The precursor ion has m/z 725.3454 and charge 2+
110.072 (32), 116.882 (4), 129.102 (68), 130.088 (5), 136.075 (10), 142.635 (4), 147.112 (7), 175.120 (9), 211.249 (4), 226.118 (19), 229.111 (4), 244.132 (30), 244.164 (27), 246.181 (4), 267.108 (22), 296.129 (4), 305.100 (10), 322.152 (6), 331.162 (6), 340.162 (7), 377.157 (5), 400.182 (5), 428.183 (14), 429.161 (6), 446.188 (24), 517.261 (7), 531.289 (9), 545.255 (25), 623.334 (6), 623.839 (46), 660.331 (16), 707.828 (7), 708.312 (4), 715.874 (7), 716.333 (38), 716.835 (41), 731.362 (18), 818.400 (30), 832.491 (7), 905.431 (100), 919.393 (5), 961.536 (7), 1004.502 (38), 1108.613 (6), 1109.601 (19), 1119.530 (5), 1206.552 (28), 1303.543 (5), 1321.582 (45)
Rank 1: KDSDVSSAEENLR
Chance of being right: 99%
Modifications: none; Precursor mass error: +1.3 ppm; Share of listed intensity explained: 60%; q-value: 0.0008; Source protein: Uncharacterized protein (PSYICH_LOCUS2983, A0A9P0CMK9); Protein positions: 20-32; Protein's organism: Psylliodes chrysocephalus; Observed mass: 1448.676 Da; Cleavage: one end was not made by the enzyme; Stretches of unproven order: E10-L12
Interpreted peaks:
* 175.120 = y(1)+
* 531.289 = y(4)+
* 660.331 = y(5)+
* 731.362 = y(6)+
* 818.400 = y(7)+
* 905.431 = y(8)+
* 1004.502 = y(9)+
* 1119.530 = y(10)+
* 1206.552 = y(11)+
* 1321.582 = y(12)+
* 244.132 = b(2)+
* 331.162 = b(3)+
* 446.188 = b(4)+
* 545.255 = b(5)+
* 919.393 = b(9)+
* 226.118 = b(2)-H2O+
* 428.183 = b(4)-H2O+
* 429.161 = b(4)-NH3+
* 517.261 = a(5)+
* 716.333 = parent-H2O++
* 716.835 = parent-NH3++

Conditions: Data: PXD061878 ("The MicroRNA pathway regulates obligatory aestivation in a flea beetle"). The sample derives from Psylliodes chrysocephalus. Sample conditions: material: whole body, adult females (pool of 4). The protease here was trypsin. Mass spectrometer: Q Exactive. Fragmentation method: HCD.